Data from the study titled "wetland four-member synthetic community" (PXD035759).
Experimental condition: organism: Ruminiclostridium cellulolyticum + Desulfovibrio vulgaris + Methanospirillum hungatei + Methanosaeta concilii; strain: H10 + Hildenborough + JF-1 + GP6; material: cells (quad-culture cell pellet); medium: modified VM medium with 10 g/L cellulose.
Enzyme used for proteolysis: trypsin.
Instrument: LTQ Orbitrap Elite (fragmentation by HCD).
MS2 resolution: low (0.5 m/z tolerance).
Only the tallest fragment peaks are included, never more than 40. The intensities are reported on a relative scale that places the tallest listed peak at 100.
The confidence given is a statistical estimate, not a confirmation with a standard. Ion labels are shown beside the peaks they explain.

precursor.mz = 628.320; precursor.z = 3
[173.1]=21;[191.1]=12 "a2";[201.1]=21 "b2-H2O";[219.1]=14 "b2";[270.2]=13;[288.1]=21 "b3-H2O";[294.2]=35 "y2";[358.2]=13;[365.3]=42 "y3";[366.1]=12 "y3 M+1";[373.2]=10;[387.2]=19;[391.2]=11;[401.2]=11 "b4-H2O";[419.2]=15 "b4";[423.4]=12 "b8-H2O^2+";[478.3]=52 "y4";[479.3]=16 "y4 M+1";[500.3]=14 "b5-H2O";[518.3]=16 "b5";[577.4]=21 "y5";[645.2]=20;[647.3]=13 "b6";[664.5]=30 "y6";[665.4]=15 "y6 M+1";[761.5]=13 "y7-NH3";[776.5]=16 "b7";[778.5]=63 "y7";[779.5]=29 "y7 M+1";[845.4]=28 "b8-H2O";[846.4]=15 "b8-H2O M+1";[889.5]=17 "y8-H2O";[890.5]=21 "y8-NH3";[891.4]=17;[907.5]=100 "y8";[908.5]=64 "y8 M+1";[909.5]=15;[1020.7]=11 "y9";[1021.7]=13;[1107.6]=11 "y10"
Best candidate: MSSIVEESIENSVLAFK
Conf.: 0.99
Modifications: none
Elemental formula: C82H135N19O29S
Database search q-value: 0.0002
Order not shown by the fragments: M1-S2, S3-I4, F16-K17